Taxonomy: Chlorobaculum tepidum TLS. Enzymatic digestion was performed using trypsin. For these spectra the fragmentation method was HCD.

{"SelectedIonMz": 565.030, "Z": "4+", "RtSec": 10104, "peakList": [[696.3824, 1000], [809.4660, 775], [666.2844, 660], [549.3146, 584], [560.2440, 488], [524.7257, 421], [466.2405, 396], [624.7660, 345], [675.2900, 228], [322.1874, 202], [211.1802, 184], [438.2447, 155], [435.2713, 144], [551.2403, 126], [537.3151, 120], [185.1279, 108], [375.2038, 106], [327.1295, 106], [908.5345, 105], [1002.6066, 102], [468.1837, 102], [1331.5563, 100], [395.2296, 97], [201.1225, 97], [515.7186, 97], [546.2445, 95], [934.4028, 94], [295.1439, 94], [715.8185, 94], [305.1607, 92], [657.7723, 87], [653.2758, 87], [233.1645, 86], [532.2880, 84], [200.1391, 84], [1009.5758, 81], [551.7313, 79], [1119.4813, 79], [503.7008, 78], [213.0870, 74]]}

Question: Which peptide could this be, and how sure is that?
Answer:
1. IATGHHSDDNAETVLFNLFR | 99%

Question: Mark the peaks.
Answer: y_2 +FR 322.1874; y_3 +L 435.2713; y_4 +N 549.3146; y_5 +F 696.3824; y_6 +L 809.4660; y_7 +V 908.5345; y_8 +T 1009.5758; b_2 +IA 185.1279; b_9 934.4028; b_10++ +N 524.7257; b_11 +A 1119.4813; b_11++ 560.2440; b_12++ +E 624.7660; b_13++ +T 675.2900; y_2-NH3 305.1607; y_4-NH3 532.2880; b_10-H2O++ 515.7186; b_11-H2O++ 551.2403; b_11-NH3++ 551.7313; b_13-H2O 1331.5563; b_13-H2O++ 666.2844; b_14-H2O++ 715.8185; TV internal 201.1225; LFN internal 375.2038

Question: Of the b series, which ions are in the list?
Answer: b2, b9, b10, b11, b12 and b13.